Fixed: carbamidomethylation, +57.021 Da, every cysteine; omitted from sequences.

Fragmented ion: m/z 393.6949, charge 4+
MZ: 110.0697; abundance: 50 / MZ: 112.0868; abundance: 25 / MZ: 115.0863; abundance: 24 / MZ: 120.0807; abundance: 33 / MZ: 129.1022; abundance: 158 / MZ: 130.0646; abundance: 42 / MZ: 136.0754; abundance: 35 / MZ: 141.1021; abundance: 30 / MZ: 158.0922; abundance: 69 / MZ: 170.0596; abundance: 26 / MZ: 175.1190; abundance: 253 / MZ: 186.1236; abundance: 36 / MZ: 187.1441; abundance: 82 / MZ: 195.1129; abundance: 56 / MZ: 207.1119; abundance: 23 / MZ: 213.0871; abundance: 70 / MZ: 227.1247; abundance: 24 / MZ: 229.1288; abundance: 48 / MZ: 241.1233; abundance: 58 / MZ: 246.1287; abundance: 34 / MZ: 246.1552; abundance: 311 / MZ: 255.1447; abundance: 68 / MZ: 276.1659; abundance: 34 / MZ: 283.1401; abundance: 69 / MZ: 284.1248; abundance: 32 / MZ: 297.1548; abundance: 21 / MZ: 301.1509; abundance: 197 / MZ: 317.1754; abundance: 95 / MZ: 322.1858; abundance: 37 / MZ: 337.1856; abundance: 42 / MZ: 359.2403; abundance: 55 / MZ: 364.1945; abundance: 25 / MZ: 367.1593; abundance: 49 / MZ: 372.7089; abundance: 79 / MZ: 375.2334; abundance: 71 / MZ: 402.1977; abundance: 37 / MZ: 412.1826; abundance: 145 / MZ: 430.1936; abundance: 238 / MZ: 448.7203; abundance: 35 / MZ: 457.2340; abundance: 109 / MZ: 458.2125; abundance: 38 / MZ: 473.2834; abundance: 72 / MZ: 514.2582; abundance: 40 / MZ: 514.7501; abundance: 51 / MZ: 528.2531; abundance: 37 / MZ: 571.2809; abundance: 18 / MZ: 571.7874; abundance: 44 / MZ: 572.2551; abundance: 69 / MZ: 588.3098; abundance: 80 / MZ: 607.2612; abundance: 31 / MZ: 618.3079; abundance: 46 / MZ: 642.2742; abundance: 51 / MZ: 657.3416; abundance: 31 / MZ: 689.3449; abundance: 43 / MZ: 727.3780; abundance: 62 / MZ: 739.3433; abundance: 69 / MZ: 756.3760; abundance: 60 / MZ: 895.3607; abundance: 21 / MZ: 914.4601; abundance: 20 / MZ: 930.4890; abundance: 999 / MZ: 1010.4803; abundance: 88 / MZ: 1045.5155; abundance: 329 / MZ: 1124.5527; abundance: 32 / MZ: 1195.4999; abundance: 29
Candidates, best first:
1) KGDEPDWRDNLAR (almost certain)
Modifications: none | Formula: C66H102N22O23 | Calculated mass: 1570.7488 Da | Intensity explained: 70% | Backbone bonds with an ion: 11 of 12 | From protein: Uncharacterized protein (SMACR_03361, A0A8S8ZXA9) | Observed mass: 1570.750 Da | Order not fixed by the main ion series: K1-G2
Assigned peaks: y1 = 175.1190 | y2 = 246.1552 | y3 = 359.2403 | y4 = 473.2834 | y5 = 588.3098 | y6^2+ = 372.7089 | y7 = 930.4890 | y8 = 1045.5155 | y9^2+ = 571.7874 | b2 = 186.1236 | b3 = 301.1509 | b4 = 430.1936 | b6 = 642.2742 | b10^2+ = 607.2612 | y1-NH3 = 158.0922 | y2-NH3 = 229.1288 | y5-NH3 = 571.2809 | y6-NH3 = 727.3780 | y6-NH3^2+ = 364.1945 | y7-NH3^2+ = 457.2340 | y8-H2O^2+ = 514.2582 | y8-NH3^2+ = 514.7501 | y9-H2O = 1124.5527 | b3-H2O = 283.1401 | b3-NH3 = 284.1248 | b4-H2O = 412.1826 | a4 = 402.1977 | internal PD = 213.0871 | internal DWR = 458.2125 | internal WRDN = 572.2551 | imm R-NH3 = 112.0868

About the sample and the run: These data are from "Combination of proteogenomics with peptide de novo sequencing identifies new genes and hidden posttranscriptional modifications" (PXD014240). The material is from Sordaria macrospora. Conditions of this sample: strain: R19027 (wild type); genotype: wild type; genome: PRJNA391581; material: mycelium; time: 7 days; medium: BMM liquid medium; method: trypsin digestion, pH 8. The proteins had been digested by trypsin.